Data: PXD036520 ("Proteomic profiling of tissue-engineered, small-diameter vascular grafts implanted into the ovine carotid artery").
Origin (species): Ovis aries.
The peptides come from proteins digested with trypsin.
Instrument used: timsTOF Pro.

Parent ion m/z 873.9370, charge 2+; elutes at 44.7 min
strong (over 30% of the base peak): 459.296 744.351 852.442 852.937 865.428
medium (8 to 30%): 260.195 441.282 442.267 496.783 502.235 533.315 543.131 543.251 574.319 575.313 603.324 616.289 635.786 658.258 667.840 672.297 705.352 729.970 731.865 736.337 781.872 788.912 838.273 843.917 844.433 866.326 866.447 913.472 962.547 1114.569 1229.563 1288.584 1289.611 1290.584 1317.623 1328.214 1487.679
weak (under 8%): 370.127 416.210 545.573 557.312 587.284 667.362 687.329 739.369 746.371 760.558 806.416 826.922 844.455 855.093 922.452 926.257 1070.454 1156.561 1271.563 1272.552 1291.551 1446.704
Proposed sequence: (carb)-QLEEELRTMDQALK
Probability correct: 80%
Fragment assignments:
m/z 260.195: y2
m/z 441.282: y4-H2O
m/z 442.267: y4-NH3
m/z 459.296: y4
m/z 543.251: b4
m/z 574.319: y5
m/z 587.284: b9^2+
m/z 635.786: b10-H2O^2+
m/z 705.352: y6
m/z 731.865: y12^2+
m/z 744.351: b12^2+
m/z 806.416: y7
m/z 865.428: precursor-NH3^2+
m/z 1271.563: b10-NH3
m/z 1288.584: b10
m/z 1487.679: b12